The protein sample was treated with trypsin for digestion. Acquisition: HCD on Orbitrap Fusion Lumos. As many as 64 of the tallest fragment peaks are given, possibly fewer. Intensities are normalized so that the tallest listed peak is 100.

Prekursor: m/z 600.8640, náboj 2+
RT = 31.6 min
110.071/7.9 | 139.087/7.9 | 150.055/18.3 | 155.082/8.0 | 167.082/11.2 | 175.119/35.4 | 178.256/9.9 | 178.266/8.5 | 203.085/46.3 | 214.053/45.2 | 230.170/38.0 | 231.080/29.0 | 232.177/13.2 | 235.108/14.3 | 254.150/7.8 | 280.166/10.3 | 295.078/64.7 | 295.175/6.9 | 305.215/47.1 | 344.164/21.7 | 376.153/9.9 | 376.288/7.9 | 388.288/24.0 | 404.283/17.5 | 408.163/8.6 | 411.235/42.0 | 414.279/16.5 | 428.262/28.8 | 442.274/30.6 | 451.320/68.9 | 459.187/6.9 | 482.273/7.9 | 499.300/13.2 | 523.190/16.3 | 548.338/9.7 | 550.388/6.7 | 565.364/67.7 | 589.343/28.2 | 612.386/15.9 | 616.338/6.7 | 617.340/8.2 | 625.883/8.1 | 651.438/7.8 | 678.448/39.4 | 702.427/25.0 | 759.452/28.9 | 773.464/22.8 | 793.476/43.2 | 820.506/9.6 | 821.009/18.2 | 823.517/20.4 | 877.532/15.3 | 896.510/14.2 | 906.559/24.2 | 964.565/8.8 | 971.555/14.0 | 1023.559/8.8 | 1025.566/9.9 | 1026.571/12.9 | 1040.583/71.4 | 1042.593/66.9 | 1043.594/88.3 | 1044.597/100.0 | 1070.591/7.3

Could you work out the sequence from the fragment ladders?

Precursor record: m/z 600.8640 | charge 2+ | neutral mass 1199.713 Da.

y-ion ladder, read starting at the C-terminus, from H2O plus a proton (19.018):
y1 175.119: +156.101 = R
y ion 428.262: +253.143 = perhaps P + R (order unknown)
y ion 499.300: +71.038 = A
y ion 612.386: +113.086 = L/I
y ion 759.452: +147.066 = F
Beyond the last y ion, up to the whole peptide (MH+): 441.27 = H with the terminal +304.21

Starting from a proton (1.007), the b series reads from the N-terminus:
b1 442.274: +441.267 = H with the terminal +304.21
b2 589.343: +147.069 = F
b3 702.427: +113.084 = L/I
b4 773.464: +71.037 = A

Combined: [TMTpro]-HFLA[253.143]R. These steps give only the mass of each gap. L stands for leucine or isoleucine, which have the same mass.

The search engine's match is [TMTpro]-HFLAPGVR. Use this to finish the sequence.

PGV weighs 253.143, for the gap of 253.143.
Its calculated mass is 1199.710 Da, and the precursor gives 1199.713.

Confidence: secure
Fragment assignments: cleaved tag 305.215 | y4-NH3 411.235 | y1 175.119 | b1 442.274 | y7 759.452 | y4 428.262 | b2 589.343 | b3 702.427 | b4 773.464 | a1 414.279 | y6 612.386 | y5 499.300 | y5-NH3 482.273 | H immonium 110.071